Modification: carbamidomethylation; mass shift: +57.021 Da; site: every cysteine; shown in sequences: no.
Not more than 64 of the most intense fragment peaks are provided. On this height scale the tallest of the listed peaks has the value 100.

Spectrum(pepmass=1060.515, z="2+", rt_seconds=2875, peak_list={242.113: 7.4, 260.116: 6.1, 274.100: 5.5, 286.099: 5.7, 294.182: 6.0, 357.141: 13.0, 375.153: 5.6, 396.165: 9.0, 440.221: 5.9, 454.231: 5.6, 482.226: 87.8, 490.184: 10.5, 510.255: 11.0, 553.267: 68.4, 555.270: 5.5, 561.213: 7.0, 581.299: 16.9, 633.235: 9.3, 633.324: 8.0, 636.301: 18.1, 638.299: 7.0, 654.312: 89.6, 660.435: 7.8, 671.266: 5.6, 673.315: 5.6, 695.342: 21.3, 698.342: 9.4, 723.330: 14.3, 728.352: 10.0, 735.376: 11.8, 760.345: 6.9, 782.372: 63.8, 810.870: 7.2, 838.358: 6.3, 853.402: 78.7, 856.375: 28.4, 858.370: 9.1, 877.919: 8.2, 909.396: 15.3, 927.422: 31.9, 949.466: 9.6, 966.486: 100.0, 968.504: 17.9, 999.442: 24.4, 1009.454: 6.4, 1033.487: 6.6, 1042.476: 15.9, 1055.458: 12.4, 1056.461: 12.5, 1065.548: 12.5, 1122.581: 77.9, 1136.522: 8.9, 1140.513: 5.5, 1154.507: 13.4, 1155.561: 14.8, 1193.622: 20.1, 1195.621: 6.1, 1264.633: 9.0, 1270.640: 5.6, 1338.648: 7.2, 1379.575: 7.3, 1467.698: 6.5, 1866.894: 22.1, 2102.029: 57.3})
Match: (pyro)-QAAIDATSDAAGVLASNADTFK [very strong]
Modifications: cyclisation to pyroglutamate on the N-terminus | Formula: C90H142N24O35 | Monoisotopic mass: 2119.0069 Da | Bond coverage: 15 of 21 | Protein: Starch-binding associating with outer membrane (SAMN05444388_11435, A0A1M5UL23) | Residues the ladder does not order: Q1-A3, I4-D5, S8-D9, D19-T20, F21-K22
Labelled peaks:
m/z 294.182: y(2)
m/z 375.153: int. DATS
m/z 454.231: a(5)
m/z 482.226: b(5)
m/z 510.255: y(4)
m/z 553.267: b(6)
m/z 581.299: y(5)
m/z 636.301: b(7)-H2O
m/z 654.312: b(7)
m/z 695.342: y(6)
m/z 723.330: b(8)-H2O
m/z 782.372: y(7)
m/z 838.358: b(9)-H2O
m/z 853.402: y(8)
m/z 856.375: b(9)
m/z 909.396: b(10)-H2O
m/z 927.422: b(10)
m/z 949.466: y(9)-NH3
m/z 966.486: y(9)
m/z 1055.458: b(12)
m/z 1056.461: b(12) iso1
m/z 1065.548: y(10)
m/z 1122.581: y(11)
m/z 1136.522: b(13)-H2O
m/z 1193.622: y(12)
m/z 1264.633: y(13)
m/z 1338.648: b(15)
m/z 1866.894: y(19)

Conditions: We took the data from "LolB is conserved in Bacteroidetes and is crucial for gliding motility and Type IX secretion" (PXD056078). Organism: Flavobacterium johnsoniae. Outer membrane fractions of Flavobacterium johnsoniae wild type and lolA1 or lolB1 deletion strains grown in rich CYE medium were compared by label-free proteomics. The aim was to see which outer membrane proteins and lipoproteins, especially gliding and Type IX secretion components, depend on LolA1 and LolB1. The proteins had been digested by trypsin. What were the spectra measured on? timsTOF Pro.